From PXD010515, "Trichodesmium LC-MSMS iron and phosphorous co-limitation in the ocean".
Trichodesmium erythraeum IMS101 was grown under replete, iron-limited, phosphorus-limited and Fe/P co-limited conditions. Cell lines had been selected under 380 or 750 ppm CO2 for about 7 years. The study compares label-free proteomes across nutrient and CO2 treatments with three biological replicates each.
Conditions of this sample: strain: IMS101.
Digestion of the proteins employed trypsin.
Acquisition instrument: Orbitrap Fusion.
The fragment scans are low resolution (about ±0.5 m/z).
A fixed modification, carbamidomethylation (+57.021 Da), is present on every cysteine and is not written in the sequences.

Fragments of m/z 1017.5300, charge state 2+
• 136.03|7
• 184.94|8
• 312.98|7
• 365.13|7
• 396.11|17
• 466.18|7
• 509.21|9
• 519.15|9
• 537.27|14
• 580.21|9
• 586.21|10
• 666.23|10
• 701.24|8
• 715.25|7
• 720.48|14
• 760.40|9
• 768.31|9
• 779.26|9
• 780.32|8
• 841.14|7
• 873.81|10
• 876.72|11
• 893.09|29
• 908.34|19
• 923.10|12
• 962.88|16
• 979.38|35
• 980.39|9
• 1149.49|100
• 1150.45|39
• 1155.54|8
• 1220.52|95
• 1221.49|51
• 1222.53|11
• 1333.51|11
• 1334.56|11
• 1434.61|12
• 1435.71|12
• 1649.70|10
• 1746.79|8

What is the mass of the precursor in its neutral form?
2033.045 Da, the result of (m/z minus 1.00728) times 2.

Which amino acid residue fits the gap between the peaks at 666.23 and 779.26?
The observed gap, 113.03, agrees with the residue mass of leucine or isoleucine (L/I), 113.08.

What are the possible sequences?
VTSPGGTTIAGIAELESAGFR
Assignment confidence: 0.99

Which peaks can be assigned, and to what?
537.27 → y5
666.23 → y6
779.26 → y7
908.34 → y8
979.38 → y9
1149.49 → y11
1220.52 → y12
1333.51 → y13
1434.61 → y14
768.31 → y15++
1649.70 → y17
1746.79 → y18
873.81 → y18++
701.24 → b8
519.15 → y5-H2O
980.39 → y9 isotope
1150.45 → y11 isotope
1221.49 → y12 isotope
1435.71 → y14 isotope

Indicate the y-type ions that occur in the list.
y5, y6, y7, y8, y9, y11, y12, y13, y14, y15, y17 and y18.

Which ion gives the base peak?
What appears at m/z 1149.49 is y11, namely the last 11 residues (GIAELESAGFR), charge 1+.